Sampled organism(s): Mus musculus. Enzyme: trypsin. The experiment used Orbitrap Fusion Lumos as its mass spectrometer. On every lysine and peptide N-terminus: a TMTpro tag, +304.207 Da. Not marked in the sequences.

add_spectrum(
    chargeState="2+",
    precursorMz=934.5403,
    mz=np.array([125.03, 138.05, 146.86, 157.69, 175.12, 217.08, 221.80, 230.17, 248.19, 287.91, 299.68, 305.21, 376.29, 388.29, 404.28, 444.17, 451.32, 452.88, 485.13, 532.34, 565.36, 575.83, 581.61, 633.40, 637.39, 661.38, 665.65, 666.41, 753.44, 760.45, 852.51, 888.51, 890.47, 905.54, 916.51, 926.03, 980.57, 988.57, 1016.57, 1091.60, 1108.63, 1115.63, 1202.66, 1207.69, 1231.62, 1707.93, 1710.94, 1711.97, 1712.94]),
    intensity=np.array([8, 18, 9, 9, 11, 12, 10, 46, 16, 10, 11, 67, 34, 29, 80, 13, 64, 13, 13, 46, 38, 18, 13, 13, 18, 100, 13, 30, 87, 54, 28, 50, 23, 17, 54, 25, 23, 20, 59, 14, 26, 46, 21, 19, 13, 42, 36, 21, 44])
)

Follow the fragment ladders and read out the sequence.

Precursor m/z 934.5403, charge 2+, neutral mass 1867.066 Da.

y series, C-terminal end first, starting from the mass of water plus a proton (19.018):
y1 451.32: +432.30 = K(+304.21)
y2 565.36: +114.04 = N
y3 666.41: +101.05 = T
y4 753.44: +87.03 = S
y5 852.51: +99.07 = V
y6 980.57: +128.06 = Q
y7 1108.63: +128.06 = Q
y8 1207.69: +99.06 = V
The last y ion falls 660.38 short of MH+, which corresponds to a gap (residues unknown)

b ladder (N-terminus first), start = proton (1.007):
b1 404.28: +403.27 = V with the terminal +304.21
b2 532.34: +128.06 = Q
b3 661.38: +129.04 = E
b4 760.45: +99.07 = V
b5 888.51: +128.06 = Q
b6 1016.57: +128.06 = Q
b7 1115.63: +99.06 = V
b8 1202.66: +87.03 = S
Subtracting water and the last b ion from MH+: 647.40 = a gap (residues unknown)

The matching sequence is VQEVQQVSTNK, which has a calculated mass of 1867.066 Da.

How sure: 99%
Marked peaks:
tag ion: 305.21
a1: 376.29
b1: 404.28
y1: 451.32
b2: 532.34
y2: 565.36
a3: 633.40
b3: 661.38
y3: 666.41
y4: 753.44
b4: 760.45
y5: 852.51
b5: 888.51
parent-NH3 2+: 926.03
y6: 980.57
a6: 988.57
b6: 1016.57
y7-NH3: 1091.60
y7: 1108.63
b7: 1115.63
b8: 1202.66
y8: 1207.69